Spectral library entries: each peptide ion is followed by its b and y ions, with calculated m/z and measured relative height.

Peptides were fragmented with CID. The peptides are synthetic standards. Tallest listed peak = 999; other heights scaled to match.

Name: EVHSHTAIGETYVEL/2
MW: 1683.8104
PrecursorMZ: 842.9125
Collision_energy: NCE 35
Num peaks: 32
261.1445 20 y(2)
360.2129 30 y(3)
366.1772 30 b(3)
381.6801 60 b(7)^2
438.2221 20 b(8)^2
453.2092 30 b(4)
466.7329 30 b(9)^2
523.2762 460 y(4)
531.2542 20 b(10)^2
581.7780 70 b(11)^2
590.2681 30 b(5)
616.8115 10 y(11)^2
624.3239 100 y(5)
663.3097 220 b(12)^2
691.3158 30 b(6)
712.8439 699 b(13)^2
728.8570 80 y(13)^2
753.3665 50 y(6)
762.3529 90 b(7)
777.3652 999 b(14)^2
778.3912 150 y(14)^2
810.3880 529 y(7)
875.4370 270 b(8)
923.4720 70 y(8)
932.4584 30 b(9)
994.5092 20 y(9)
1061.5011 160 b(10)
1095.5569 20 y(10)
1162.5487 60 b(11)
1319.6478 30 y(12)
1325.6121 100 b(12)
1424.6804 130 b(13)

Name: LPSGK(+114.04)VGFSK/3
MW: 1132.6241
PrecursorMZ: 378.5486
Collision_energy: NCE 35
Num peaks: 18
147.1128 10 y(1)
211.1441 50 b(2)
219.6210 10 y(4)^2
234.1448 40 y(2)
269.1552 30 y(5)^2
298.1761 20 b(3)
299.1714 100 b(5)^2
348.7056 170 b(6)^2
355.1976 20 b(4)
390.2242 10 y(6)^2
418.7349 10 y(7)^2
438.2347 330 y(4)
450.7505 20 b(8)^2
462.2509 120 y(8)^2
494.2665 20 b(9)^2
510.7773 999 y(9)^2
537.3031 80 y(5)
597.3355 30 b(5)

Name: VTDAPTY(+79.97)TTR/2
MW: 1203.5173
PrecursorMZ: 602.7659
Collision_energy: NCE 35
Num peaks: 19
201.1234 50 b(2)
276.1666 10 y(2)
316.1503 160 b(3)
377.2143 30 y(3)
387.1874 290 b(4)
409.6758 220 y(6)^2
445.1944 70 y(7)^2
484.2402 20 b(5)
502.7079 70 y(8)^2
553.2317 150 y(9)^2
585.2878 260 b(6)
620.2440 10 y(4)
721.2916 30 y(5)
818.3444 999 y(6)
828.3175 10 b(7)
889.3815 160 y(7)
1004.4084 260 y(8)
1030.4128 10 b(9)
1105.4562 10 y(9)

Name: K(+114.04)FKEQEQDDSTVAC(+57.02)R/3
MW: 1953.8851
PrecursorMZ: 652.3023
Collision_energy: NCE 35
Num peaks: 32
335.1496 220 y(2)
388.2085 30 b(5)^2
390.2136 220 b(2)
404.6845 10 y(7)^2
406.1867 999 y(3)
452.7298 150 b(6)^2
462.1980 30 y(8)^2
505.2551 719 y(4)
516.7591 739 b(7)^2
518.3085 150 b(3)
526.2273 90 y(9)^2
574.2725 799 b(8)^2
590.7486 30 y(10)^2
606.3028 659 y(5)
631.7860 879 b(9)^2
675.3021 390 b(10)^2
693.3348 729 y(6)
719.2992 20 y(12)^2
725.8259 440 b(11)^2
775.4097 619 b(5)
783.3467 240 y(13)^2
808.3618 619 y(7)
810.8787 150 b(13)^2
856.8809 50 y(14)^2
890.8940 90 b(14)^2
904.4523 290 b(6)
923.3887 659 y(8)
1032.5109 60 b(7)
1051.4473 80 y(9)
1147.5378 20 b(8)
1180.4899 10 y(10)
1262.5648 20 b(9)

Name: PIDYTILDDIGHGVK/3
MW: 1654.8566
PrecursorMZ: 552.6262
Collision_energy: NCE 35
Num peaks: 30
211.1441 70 b(2)
246.1812 10 y(2)
249.1452 10 y(5)^2
303.2027 70 y(3)
305.6872 80 y(6)^2
326.1711 110 b(3)
363.2007 80 y(7)^2
420.7141 110 y(8)^2
440.2616 60 y(4)
477.2562 260 y(9)^2
489.2344 50 b(4)
497.2831 350 y(5)
533.7982 90 y(10)^2
584.3220 90 y(11)^2
590.2820 150 b(5)
610.3671 120 y(6)
665.8537 160 y(12)^2
677.3379 60 b(12)^2
703.3661 230 b(6)
705.8486 60 b(13)^2
723.3672 999 y(13)^2
725.3940 140 y(7)
755.3828 30 b(14)^2
779.9092 360 y(14)^2
816.4502 30 b(7)
840.4210 390 y(8)
931.4771 30 b(8)
953.5051 160 y(9)
1046.5040 120 b(9)
1066.5891 20 y(10)

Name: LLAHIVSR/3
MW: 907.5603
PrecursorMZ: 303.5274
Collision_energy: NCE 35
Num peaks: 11
175.1190 30 y(1)
227.1754 120 b(2)
237.6554 30 y(4)^2
262.1510 30 y(2)
306.1848 30 y(5)^2
324.2156 20 b(6)^2
341.7034 999 y(6)^2
361.2194 70 y(3)
398.2454 509 y(7)^2
435.2714 30 b(4)
474.3035 60 y(4)

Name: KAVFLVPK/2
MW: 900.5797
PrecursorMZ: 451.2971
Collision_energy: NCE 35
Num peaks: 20
147.1128 80 y(1)
200.1394 60 b(2)
228.6627 30 y(4)^2
244.1656 899 y(2)
280.1837 10 b(5)^2
299.2078 60 b(3)
302.1969 10 y(5)^2
329.7180 20 b(6)^2
343.2340 120 y(3)
351.7311 30 y(6)^2
378.2444 40 b(7)^2
387.2496 30 y(7)^2
446.2762 60 b(4)
456.3181 40 y(4)
559.3602 150 b(5)
603.3865 270 y(5)
658.4286 959 b(6)
702.4549 549 y(6)
755.4814 90 b(7)
773.4920 999 y(7)

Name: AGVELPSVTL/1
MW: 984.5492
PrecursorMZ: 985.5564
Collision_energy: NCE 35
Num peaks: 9
470.2609 80 b(5)
516.3028 739 y(5)
567.3137 20 b(6)
629.3868 140 y(6)
654.3457 70 b(7)
753.4141 999 b(8)
758.4294 30 y(7)
854.4618 370 b(9)
914.5193 10 y(9)

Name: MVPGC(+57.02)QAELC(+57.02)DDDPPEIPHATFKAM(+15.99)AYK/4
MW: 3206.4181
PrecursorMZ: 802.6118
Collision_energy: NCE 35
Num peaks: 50
328.1689 20 b(3)
385.1904 20 b(4)
488.2520 10 y(8)^2
528.2487 20 y(4)
540.6132 20 y(14)^3
545.2211 40 b(5)
572.9641 879 y(15)^3
592.3000 20 y(10)^2
599.2858 20 y(5)
611.3065 80 y(16)^3
640.8264 100 y(11)^2
649.6487 20 y(17)^3
673.2796 70 b(6)
687.9910 40 y(18)^3
697.3685 50 y(12)^2
727.3807 30 y(6)
741.3346 470 y(19)^3
744.3168 90 b(7)
761.8898 30 y(13)^2
779.0293 250 y(20)^3
810.4161 160 y(14)^2
822.0435 30 y(21)^3
845.7225 40 y(22)^3
858.9425 999 y(15)^2
870.3871 20 b(23)^3
873.3593 140 b(8)
874.4492 60 y(7)
888.4088 80 y(23)^3
916.4560 250 y(16)^2
941.7523 40 y(24)^3
943.0780 20 b(25)^3
960.7594 50 y(25)^3
966.7570 50 b(26)^3
973.9695 120 y(17)^2
975.4968 60 y(8)
986.4434 140 b(9)
993.1104 739 y(26)^3
1021.1115 20 b(27)^3
1026.1332 70 y(27)^3
1031.4829 180 y(18)^2
1046.5339 80 y(9)
1081.4530 10 b(19)^2
1111.4983 90 y(19)^2
1116.9716 30 b(20)^2
1146.4740 50 b(10)
1167.4954 10 b(21)^2
1261.5010 120 b(11)
1280.6456 10 y(11)
1376.5280 10 b(12)
1491.5549 100 b(13)

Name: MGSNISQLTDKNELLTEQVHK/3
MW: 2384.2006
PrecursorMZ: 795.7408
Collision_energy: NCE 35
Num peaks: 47
276.1013 10 b(3)
284.1717 30 y(2)
371.1981 30 y(6)^2
383.2401 40 y(3)
390.1442 20 b(4)
427.7402 40 y(7)^2
484.2822 40 y(8)^2
503.2282 90 b(5)
511.2987 60 y(4)
548.8035 20 y(9)^2
588.2899 30 b(11)^2
590.2603 30 b(6)
605.8250 40 y(10)^2
640.3413 160 y(5)
645.3113 60 b(12)^2
669.8724 240 y(11)^2
709.8326 220 b(13)^2
718.3188 120 b(7)
727.3859 150 y(12)^2
741.3890 629 y(6)
766.3747 260 b(14)^2
777.9097 380 y(13)^2
822.9167 30 b(15)^2
831.4029 70 b(8)
834.4518 200 y(14)^2
854.4730 420 y(7)
873.4406 50 b(16)^2
898.4811 140 y(15)^2
932.4506 110 b(9)
937.9619 60 b(17)^2
941.9971 999 y(16)^2
967.5571 200 y(8)
998.5391 230 y(17)^2
1001.9911 40 b(18)^2
1047.4775 150 b(10)
1051.5254 70 b(19)^2
1055.5605 140 y(18)^2
1096.5997 50 y(9)
1099.0765 110 y(19)^2
1120.0548 370 b(20)^2
1127.5873 270 y(20)^2
1175.5725 30 b(11)
1210.6426 30 y(10)
1289.6155 10 b(12)
1338.7375 20 y(11)
1418.6580 20 b(13)
1531.7421 30 b(14)

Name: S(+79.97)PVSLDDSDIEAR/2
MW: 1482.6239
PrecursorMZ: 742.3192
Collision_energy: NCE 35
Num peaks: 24
246.1561 80 y(2)
265.0584 30 b(2)
345.6745 30 y(6)^2
364.1268 370 b(3)
375.1987 170 y(3)
451.1588 80 b(4)
460.7014 10 y(8)^2
488.2827 170 y(4)
517.2435 40 y(9)^2
564.2429 30 b(5)
603.3097 90 y(5)
610.2937 190 y(11)^2
658.8201 110 y(12)^2
679.2698 130 b(6)
690.3417 190 y(6)
794.2968 60 b(7)
805.3687 250 y(7)
881.3288 20 b(8)
920.3956 400 y(8)
996.3558 50 b(9)
1033.4796 280 y(9)
1109.4398 30 b(10)
1120.5117 999 y(10)
1238.4824 80 b(11)

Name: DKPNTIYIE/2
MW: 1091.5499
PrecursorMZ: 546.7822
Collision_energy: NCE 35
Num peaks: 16
244.1292 180 b(2)
261.1445 400 y(2)
278.6399 20 b(5)^2
335.1819 20 b(6)^2
416.7136 270 b(7)^2
424.2078 410 y(3)
455.2249 50 b(4)
473.2556 500 b(8)^2
489.2687 20 y(8)^2
537.2919 380 y(4)
556.2725 60 b(5)
638.3396 30 y(5)
669.3566 619 b(6)
832.4199 909 b(7)
849.4352 490 y(7)
945.5040 999 b(8)

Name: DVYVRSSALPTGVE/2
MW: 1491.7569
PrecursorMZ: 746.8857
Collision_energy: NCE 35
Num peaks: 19
304.1503 10 y(3)
378.1660 20 b(3)
477.2344 10 b(4)
502.2508 859 y(5)
615.3348 250 y(6)
623.8250 80 b(12)^2
633.3355 40 b(5)
639.8381 30 y(12)^2
673.3591 260 b(13)^2
686.3719 30 y(7)
720.3675 10 b(6)
807.3995 40 b(7)
860.4360 40 y(9)
878.4366 180 b(8)
991.5208 999 b(9)
1016.5371 40 y(10)
1115.6055 20 y(11)
1189.6212 30 b(11)
1246.6426 20 b(12)